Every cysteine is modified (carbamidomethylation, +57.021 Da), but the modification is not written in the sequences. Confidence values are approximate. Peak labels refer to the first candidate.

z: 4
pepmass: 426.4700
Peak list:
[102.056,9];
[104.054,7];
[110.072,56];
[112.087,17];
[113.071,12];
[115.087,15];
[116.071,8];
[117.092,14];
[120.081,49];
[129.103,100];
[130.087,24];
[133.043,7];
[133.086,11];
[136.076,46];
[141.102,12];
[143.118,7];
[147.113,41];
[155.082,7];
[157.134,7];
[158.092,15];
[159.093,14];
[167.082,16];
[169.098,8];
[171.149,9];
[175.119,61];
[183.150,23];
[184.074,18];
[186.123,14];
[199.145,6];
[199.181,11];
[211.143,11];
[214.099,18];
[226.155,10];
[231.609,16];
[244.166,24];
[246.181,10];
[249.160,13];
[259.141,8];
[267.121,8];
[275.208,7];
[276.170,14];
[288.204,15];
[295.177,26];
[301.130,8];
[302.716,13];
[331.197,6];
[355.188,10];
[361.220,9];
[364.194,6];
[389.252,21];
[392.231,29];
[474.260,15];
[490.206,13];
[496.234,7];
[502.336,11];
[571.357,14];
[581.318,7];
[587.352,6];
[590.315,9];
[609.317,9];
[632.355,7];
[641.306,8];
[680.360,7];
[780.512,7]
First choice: unknown

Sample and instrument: Derived from Neurospora crassa. Conditions of this sample: strain: FGSC 2489; genotype: wild type; medium: Vogel's salts, pre-grown on 2% sucrose; treatment: glucomannodextrins; dose: 2 mM; time: 2 minute; extract: IMAC phosphopeptide enrichment. Instrument used: Q Exactive.